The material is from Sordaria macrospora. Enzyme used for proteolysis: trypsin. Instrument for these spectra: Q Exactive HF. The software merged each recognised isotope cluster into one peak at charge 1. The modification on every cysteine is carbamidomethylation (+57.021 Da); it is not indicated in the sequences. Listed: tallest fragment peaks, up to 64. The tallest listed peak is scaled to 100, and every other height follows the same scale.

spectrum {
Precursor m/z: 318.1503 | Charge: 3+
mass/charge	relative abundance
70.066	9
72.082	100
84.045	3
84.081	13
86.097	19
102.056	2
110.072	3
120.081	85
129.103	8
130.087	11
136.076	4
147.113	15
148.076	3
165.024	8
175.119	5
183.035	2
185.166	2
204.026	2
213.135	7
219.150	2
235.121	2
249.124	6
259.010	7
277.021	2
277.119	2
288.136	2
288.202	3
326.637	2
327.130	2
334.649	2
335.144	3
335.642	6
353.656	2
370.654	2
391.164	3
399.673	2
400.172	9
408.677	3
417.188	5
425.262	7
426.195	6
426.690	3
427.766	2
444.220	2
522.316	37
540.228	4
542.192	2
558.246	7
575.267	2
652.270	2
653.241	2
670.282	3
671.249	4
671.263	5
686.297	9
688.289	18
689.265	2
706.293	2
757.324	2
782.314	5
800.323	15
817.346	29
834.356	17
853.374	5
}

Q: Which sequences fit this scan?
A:
#1 TFESPEDK	0.90

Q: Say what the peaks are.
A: imm P at 70.066 | imm E-H2O at 84.045 | imm K-NH3 at 84.081 | imm E at 102.056 | imm F at 120.081 | y1-H2O at 129.103 | y1-NH3 at 130.087 | y1 at 147.113 | b2 at 249.124 | y5 2+ at 288.136 | y7-H2O 2+ at 417.188 | y7 2+ at 426.195 | y5-NH3 at 558.246 | y5 at 575.267 | y6-H2O at 686.297 | y7-NH3 at 834.356

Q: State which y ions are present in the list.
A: y1, y5 and y7.